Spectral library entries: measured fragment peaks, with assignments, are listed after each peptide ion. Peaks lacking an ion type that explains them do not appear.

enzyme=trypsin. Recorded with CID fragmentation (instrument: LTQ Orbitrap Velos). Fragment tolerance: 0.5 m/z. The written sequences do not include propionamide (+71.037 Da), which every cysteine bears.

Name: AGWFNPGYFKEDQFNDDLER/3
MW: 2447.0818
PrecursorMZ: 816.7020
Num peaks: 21
315.13 3 b3
462.30 2 b4
559.39 4 b5-NH3
560.36 2 b5-NH3 iso1
647.33 2 y5
705.07 3 y11^2
761.52 5 y6
762.54 3 y6 iso1
771.03 2 b13^2
774.34 14 y18^3
778.60 9 y12^2
860.27 4 y13^2
888.83 10 y14^2
908.58 5 y7
909.52 2 y7 iso1
937.27 100 y15^2
994.27 49 y16^2
1036.52 2 y8
1037.64 2 y8 iso1
1067.81 36 y17^2
1160.80 3 y18^2
P(correct): 99%

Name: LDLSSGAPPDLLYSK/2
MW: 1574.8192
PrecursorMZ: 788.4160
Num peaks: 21
397.24 2 y3
510.32 2 y4
616.37 3 a7
623.41 2 y5
626.39 9 b7-H2O
644.36 21 b7
645.35 2 b7 iso1
835.49 3 y7
914.59 3 y8-H2O
932.57 100 y8
933.57 27 y8 iso1
1003.65 7 y9
1004.72 2 y9 iso1
1060.63 14 y10
1061.64 4 y10 iso1
1147.58 8 y11
1148.69 3 y11 iso1
1179.65 3 b12
1234.70 4 y12
1235.70 2 y12 iso1
1342.68 2 b13
P(correct): 99%

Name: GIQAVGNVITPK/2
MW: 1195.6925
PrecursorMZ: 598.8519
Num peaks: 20
244.08 12 y2
345.18 66 y3
370.22 11 b4
414.32 11 y8^2
452.25 14 b5-NH3
458.35 10 y4
469.31 23 b5
540.40 5 y5-NH3
590.00 36 parent-H2O^2
671.53 8 y6
722.46 6 b8-NH3
728.46 47 y7
739.45 8 b8
827.64 9 y8
835.48 20 b9-NH3
852.51 100 b9
880.49 6 y9-H2O
898.66 9 y9
935.54 16 b10-H2O
953.54 35 b10
P(correct): 99%

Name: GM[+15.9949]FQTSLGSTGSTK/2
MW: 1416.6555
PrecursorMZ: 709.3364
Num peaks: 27
352.09 7 b3
392.23 8 y4
480.24 10 b4
493.21 14 y5
564.24 9 b5-NH3
580.34 25 y6
581.30 18 b5
607.45 38 y12^2
637.30 83 y7
638.45 22 y7 iso1
651.21 15 b6-NH3
668.46 17 b6
669.36 7 b6 iso1
700.41 100 parent-H2O^2
750.41 27 y8
751.46 8 y8 iso1
763.42 14 b7-H2O
781.36 22 b7
782.32 7 b7 iso1
837.39 49 y9
925.40 8 b9
938.53 52 y10
939.56 27 y10 iso1
1066.63 15 y11
1067.64 8 y11 iso1
1213.71 22 y12
1214.68 15 y12 iso1
P(correct): 99%